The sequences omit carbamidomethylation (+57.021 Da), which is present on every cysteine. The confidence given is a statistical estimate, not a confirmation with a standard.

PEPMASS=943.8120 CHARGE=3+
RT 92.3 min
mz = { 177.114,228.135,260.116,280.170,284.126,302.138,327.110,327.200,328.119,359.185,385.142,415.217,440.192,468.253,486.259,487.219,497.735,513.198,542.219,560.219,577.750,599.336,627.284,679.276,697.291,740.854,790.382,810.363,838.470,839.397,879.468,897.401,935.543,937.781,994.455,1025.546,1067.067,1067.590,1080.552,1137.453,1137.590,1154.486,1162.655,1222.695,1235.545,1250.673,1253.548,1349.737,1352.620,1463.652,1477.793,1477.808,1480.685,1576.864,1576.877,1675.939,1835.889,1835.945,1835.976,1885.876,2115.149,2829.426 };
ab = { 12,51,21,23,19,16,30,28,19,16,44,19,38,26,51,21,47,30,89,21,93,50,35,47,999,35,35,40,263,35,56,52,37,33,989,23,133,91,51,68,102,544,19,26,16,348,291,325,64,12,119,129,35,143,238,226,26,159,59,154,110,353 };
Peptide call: ATEIAIVTHGSGIVQVVCPSIPSGAGGDH (0.99)
PTMs: only the fixed ones; Elemental formula: C121H197N35O41S; Calculated monoisotopic mass: 2828.4127 Da; Mass error: +0.5 ppm; Measured neutral mass: 2828.414 Da; Order not shown by the fragments: A1-E3, V7-S11, P22-S23, G24-A25, G26-H29
Identified fragments:
m/z 228.135: internal VQ
m/z 284.126: b3-H2O
m/z 302.138: b3
m/z 327.200: internal VQV
m/z 385.142: y4
m/z 415.217: b4
m/z 468.253: b5-H2O
m/z 486.259: b5
m/z 497.735: y11++
m/z 513.198: y6
m/z 577.750: y12++
m/z 599.336: b6
m/z 627.284: y13++
m/z 679.276: y8-H2O
m/z 697.291: y8
m/z 740.854: y15++
m/z 790.382: y16++
m/z 810.363: y9
m/z 838.470: b17++
m/z 897.401: y10
m/z 994.455: y11
m/z 1067.067: b21++
m/z 1080.552: b11
m/z 1137.590: b12
m/z 1154.486: y12
m/z 1235.545: y13-H2O
m/z 1250.673: b13
m/z 1253.548: y13
m/z 1349.737: b14
m/z 1352.620: y14
m/z 1463.652: y15-NH3
m/z 1477.808: b15
m/z 1480.685: y15
m/z 1576.864: b16
m/z 1675.939: b17
m/z 1835.976: b18
m/z 2115.149: b21-H2O
m/z 2829.426: precursor

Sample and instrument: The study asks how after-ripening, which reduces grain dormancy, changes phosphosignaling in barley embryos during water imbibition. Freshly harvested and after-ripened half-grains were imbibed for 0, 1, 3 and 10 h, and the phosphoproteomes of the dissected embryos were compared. Sample details: organism: Hordeum vulgare; strain: Golden Promise; material: embryo; extract: phosphopeptide enrichment (HAMMOC, titania). Digestion enzyme: trypsin. These spectra were measured on TripleTOF 5600.